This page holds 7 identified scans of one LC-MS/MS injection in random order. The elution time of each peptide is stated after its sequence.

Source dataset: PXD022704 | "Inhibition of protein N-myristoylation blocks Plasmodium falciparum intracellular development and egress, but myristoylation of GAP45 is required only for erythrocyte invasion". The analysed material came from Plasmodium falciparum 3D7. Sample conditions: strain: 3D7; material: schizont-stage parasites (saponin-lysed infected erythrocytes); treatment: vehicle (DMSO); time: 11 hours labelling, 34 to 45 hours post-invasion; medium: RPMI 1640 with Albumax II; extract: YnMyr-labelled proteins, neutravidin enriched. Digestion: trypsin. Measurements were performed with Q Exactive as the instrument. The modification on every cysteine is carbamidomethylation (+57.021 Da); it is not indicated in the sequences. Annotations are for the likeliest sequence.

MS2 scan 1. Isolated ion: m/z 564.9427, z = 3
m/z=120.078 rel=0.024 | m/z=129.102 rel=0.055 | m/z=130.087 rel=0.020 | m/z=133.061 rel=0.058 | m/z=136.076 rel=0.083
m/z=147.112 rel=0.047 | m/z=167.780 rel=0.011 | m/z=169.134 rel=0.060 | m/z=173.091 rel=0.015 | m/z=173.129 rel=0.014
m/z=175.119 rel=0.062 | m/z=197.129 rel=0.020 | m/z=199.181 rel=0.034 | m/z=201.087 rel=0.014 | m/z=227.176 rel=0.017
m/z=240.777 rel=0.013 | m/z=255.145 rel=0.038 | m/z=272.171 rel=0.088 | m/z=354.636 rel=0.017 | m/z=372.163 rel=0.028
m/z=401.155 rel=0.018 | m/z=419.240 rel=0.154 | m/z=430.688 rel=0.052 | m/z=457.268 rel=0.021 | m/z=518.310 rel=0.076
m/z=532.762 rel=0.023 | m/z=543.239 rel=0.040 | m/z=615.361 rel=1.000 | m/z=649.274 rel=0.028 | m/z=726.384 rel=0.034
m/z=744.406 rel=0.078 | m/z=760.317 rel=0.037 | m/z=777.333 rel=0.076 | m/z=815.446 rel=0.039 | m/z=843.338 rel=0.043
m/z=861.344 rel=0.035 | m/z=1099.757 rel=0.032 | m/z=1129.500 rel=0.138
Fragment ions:
y1+ +R 175.119
y2+ +P 272.171
y3+ +F 419.240
y4+ +V 518.310
y5+ +P 615.361
y6+ +E 744.406
y7+ +A 815.446
b3+ +YAH 372.163
b5+ +YN 649.274
b6+ +Q 777.333
y2-NH3+ 255.145
b7-NH3+ 861.344
b7-H2O++ 430.688
int PV-CO 169.134
int TA 173.091
int PV 197.129
int AE 201.087
imm. Y 136.076
Peptide candidates:
* YAHYNQTAEPVFPR 99%
RT: 37.2 min

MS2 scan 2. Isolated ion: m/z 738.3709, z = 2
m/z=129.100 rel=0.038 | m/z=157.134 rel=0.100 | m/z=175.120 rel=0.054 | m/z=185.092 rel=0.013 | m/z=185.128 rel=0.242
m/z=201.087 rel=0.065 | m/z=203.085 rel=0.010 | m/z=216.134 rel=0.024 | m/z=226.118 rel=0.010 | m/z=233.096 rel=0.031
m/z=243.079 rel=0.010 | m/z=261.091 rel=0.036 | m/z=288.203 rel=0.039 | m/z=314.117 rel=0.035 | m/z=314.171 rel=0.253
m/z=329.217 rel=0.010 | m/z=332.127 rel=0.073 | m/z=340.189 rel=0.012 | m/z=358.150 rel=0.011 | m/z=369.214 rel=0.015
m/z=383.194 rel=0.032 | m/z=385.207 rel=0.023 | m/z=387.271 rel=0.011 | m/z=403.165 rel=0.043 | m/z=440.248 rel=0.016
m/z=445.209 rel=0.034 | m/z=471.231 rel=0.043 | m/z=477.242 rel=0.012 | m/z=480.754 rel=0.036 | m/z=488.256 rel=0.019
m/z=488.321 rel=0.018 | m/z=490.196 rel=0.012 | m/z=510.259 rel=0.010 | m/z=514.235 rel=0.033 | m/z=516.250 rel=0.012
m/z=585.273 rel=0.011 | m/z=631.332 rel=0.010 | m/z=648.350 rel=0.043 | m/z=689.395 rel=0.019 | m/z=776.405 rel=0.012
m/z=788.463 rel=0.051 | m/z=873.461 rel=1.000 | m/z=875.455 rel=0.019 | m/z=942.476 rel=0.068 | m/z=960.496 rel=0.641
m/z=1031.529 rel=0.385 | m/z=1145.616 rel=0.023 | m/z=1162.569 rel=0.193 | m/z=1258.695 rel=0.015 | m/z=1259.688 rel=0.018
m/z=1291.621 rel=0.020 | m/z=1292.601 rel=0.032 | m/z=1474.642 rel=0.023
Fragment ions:
y1+ +R 175.120
y2+ +L 288.203
y3+ +V 387.271
y4+ +T 488.321
y5+ +C 648.350
y6+ +Q 776.405
y7+ +P 873.461
y8+ +S 960.496
y8++ 480.754
y9+ +A 1031.529
y10+ +M 1162.569
y11+ +E 1291.621
b2+ +LA 185.128
b3+ +E 314.171
b4+ +M 445.209
b5+ +A 516.250
y8-H2O+ 942.476
b6-H2O+ 585.273
a2+ 157.134
a5+ 488.256
int SP 185.092
int AE 201.087
int MA 203.085
int PQ 226.118
int EM-CO 233.096
int EM-H2O 243.079
int EM 261.091
int AEM-H2O 314.117
int AEM 332.127
int AEMA 403.165
Peptide candidates:
* LAEMASPQCTVLR 99%
Likely interfering peptide: SKIDEIVLVGGSTR/2 at m/z 737.42, with b2+ 216.134, b3+ 329.217, y5+ 477.242, y7+ 689.395, y8+ 788.463, y11+ 1145.616, y12+ 1258.695
RT: 46.1 min

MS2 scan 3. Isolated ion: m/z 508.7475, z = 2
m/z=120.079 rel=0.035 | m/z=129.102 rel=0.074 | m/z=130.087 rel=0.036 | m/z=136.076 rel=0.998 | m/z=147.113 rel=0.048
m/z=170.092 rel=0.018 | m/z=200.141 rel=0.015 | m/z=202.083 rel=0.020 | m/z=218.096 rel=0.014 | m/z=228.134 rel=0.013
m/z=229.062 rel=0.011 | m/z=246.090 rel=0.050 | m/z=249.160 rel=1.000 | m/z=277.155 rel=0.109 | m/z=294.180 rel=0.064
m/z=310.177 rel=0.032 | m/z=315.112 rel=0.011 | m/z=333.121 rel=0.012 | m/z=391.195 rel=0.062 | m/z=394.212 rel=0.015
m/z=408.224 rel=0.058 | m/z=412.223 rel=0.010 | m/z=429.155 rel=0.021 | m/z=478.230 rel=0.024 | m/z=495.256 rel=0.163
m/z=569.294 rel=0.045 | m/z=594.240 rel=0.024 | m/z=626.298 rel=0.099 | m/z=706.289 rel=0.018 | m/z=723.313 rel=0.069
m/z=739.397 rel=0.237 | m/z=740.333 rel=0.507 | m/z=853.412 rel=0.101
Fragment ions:
y1+ +K 147.113
y2+ +F 294.180
y3+ +N 408.224
y4+ +S 495.256
y5+ +M 626.298
y6+ +N 740.333
y7+ +L 853.412
b2+ +YL 277.155
b3+ +N 391.195
b6+ +MSN 723.313
y1-H2O+ 129.102
y1-NH3+ 130.087
y4-NH3+ 478.230
b6-NH3+ 706.289
a2+ 249.160
int LN-CO 200.141
int SN 202.083
int NM-CO 218.096
int LN 228.134
int NM 246.090
int NMS-H2O 315.112
int NMS 333.121
imm. F 120.079
imm. Y 136.076
Peptide candidates:
* YLNMSNFK 99%
RT: 43.9 min

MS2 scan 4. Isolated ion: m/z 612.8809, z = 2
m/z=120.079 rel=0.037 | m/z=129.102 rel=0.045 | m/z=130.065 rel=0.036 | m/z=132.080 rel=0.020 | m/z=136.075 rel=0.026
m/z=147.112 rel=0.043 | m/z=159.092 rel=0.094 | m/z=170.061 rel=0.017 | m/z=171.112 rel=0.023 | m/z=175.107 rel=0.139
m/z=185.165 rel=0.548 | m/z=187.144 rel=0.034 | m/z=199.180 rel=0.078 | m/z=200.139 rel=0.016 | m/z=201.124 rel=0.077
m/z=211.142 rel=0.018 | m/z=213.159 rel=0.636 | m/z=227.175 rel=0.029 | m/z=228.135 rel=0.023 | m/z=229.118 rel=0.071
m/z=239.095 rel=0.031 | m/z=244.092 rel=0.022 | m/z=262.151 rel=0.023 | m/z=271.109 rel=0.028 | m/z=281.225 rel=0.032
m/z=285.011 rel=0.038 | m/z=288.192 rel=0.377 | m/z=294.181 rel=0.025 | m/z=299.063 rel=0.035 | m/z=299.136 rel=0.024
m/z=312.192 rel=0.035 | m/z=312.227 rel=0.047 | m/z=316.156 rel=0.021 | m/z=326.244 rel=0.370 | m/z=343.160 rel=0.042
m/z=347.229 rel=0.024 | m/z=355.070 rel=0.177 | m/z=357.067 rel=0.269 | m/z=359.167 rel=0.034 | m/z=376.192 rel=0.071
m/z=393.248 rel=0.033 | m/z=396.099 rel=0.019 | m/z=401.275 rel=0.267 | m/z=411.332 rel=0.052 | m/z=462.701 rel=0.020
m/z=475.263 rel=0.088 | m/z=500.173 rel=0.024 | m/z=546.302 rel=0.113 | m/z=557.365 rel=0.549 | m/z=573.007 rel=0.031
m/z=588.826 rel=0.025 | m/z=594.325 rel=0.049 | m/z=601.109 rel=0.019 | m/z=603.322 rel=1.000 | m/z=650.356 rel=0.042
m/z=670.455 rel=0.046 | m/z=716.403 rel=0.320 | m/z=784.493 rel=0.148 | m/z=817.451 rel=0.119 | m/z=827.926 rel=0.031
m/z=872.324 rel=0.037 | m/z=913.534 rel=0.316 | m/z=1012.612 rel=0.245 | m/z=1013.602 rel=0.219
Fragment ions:
y1+ +K 147.112
y3+ +TV 347.229
y5+ +PL 557.365
y6+ +I 670.455
y7+ +N 784.493
y8+ +E 913.534
y9+ +V 1012.612
b2+ +VL 213.159
b3+ +V 312.227
y1-H2O+ 129.102
a2+ 185.165
int PLT-H2O 294.181
int PLT 312.192
int VEN 343.160
Peptide candidates:
* VLVENIPLTVK 99%
RT: 61.5 min

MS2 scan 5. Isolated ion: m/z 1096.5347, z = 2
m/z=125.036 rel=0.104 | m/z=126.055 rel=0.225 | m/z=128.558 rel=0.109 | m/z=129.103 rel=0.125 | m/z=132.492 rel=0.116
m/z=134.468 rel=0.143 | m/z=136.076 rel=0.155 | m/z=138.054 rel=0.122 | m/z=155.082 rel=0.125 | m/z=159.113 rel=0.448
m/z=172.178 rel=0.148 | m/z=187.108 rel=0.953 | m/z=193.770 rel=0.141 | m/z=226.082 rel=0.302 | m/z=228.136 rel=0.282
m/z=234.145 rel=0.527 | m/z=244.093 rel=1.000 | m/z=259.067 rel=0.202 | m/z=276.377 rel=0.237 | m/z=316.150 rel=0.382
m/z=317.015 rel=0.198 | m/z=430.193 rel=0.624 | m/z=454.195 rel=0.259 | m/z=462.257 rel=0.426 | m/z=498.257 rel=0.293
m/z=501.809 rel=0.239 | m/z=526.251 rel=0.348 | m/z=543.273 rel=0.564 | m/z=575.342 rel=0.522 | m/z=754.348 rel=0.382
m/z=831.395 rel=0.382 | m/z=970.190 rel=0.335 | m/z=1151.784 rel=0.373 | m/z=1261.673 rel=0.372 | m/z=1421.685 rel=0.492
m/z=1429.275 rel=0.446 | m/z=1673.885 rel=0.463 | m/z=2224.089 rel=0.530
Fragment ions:
y2+ +SK 234.145
y4+ +EV 462.257
y5+ +I 575.342
y12+ 1421.685
b2+ +SV 187.108
b3+ +E 316.150
b4+ +N 430.193
b5+ +I 543.273
y1-H2O+ 129.103
b5-NH3+ 526.251
a2+ 159.113
int EN-H2O 226.082
int NI 228.136
int EN 244.093
Peptide candidates:
* SVENIDICEIDETVIEVSK 99%
RT: 85.3 min

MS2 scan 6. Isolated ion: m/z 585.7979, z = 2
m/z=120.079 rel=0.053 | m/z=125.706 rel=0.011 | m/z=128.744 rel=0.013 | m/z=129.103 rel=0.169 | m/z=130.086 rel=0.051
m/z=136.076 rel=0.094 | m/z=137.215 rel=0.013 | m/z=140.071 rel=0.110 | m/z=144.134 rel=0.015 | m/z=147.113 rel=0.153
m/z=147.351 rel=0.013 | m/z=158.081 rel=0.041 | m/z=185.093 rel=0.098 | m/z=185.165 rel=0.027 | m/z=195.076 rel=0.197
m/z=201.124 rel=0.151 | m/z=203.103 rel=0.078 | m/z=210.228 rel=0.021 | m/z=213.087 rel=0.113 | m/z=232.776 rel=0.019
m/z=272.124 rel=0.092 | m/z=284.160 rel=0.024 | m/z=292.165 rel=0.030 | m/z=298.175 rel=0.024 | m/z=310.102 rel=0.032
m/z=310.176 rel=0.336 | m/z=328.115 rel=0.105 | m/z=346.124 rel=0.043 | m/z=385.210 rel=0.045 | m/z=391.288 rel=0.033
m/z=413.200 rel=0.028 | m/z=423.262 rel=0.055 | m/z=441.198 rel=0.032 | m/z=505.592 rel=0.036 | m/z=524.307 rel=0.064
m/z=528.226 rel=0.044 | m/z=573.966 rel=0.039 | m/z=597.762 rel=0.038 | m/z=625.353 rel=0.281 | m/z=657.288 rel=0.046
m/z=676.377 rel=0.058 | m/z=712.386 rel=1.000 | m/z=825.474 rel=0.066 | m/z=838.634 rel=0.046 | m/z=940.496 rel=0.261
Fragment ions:
y1+ +K 147.113
y2+ +Y 310.176
y3+ +I 423.262
y4+ +T 524.307
y5+ +T 625.353
y6+ +S 712.386
y7+ +L 825.474
y8+ +D 940.496
b3+ +ETD 346.124
y1-H2O+ 129.103
y1-NH3+ 130.086
y2-H2O+ 292.165
b2-H2O+ 213.087
b3-H2O+ 328.115
b4-H2O+ 441.198
b5-H2O+ 528.226
a2+ 203.103
int LS 201.124
imm. Y 136.076
Peptide candidates:
* ETDLSTTIYK 99%
RT: 40.5 min

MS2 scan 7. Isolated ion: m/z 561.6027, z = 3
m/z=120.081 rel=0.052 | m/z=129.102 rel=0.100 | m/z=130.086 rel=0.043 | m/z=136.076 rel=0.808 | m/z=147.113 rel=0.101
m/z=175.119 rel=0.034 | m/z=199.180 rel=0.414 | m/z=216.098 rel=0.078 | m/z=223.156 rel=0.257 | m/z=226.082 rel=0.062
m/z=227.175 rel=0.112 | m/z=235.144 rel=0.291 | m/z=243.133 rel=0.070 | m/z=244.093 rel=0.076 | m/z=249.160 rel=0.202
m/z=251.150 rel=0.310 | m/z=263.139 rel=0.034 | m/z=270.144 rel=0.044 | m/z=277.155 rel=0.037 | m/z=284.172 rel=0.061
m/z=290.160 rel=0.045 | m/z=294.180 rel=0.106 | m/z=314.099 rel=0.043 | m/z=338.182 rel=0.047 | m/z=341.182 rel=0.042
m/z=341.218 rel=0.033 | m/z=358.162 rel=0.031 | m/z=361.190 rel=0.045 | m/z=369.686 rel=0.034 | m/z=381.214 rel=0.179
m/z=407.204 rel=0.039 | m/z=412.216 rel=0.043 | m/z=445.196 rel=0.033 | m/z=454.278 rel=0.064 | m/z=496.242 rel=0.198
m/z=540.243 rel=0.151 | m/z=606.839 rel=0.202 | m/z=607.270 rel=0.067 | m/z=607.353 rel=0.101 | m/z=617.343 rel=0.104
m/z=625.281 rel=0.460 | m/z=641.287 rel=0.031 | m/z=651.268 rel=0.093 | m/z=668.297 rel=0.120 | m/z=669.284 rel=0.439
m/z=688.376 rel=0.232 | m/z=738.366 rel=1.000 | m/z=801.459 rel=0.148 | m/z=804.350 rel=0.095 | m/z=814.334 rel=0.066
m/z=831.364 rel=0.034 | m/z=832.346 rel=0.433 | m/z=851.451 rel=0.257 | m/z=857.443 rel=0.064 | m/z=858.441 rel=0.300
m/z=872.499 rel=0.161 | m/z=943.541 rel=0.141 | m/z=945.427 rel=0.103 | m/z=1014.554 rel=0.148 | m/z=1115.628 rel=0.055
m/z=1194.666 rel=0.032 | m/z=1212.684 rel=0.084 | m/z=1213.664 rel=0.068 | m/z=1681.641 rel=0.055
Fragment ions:
y1+ +K 147.113
y2+ +F 294.180
y3+ +S 381.214
y4+ +D 496.242
y5+ +E 625.281
y6+ +I 738.366
y6++ 369.686
y7+ +I 851.451
b2+ +HI 251.150
b3+ +S 338.182
b5+ +SD 540.243
b6+ +E 669.284
b7+ +Y 832.346
b8+ +I 945.427
y1-H2O+ 129.102
y1-NH3+ 130.086
y2-NH3+ 277.155
y5-H2O+ 607.270
b4-H2O+ 407.204
b6-H2O+ 651.268
b7-H2O+ 814.334
a2+ 223.156
a6+ 641.287
a7+ 804.350
int IE 243.133
int IED 358.162
int IEDS 445.196
imm. F 120.081
imm. Y 136.076
Peptide candidates:
* HISSDEYIIEDSFK 99%
Likely interfering peptide: IINEPTAAAIAYGLHK/3 at m/z 561.31, with b2+ 227.175, y2+ 284.172, b3+ 341.218, y4+ 454.278, y5+ 617.343, y6+ 688.376, y7+ 801.459, y8+ 872.499, y9+ 943.541, y11+ 1115.628
RT: 52.9 min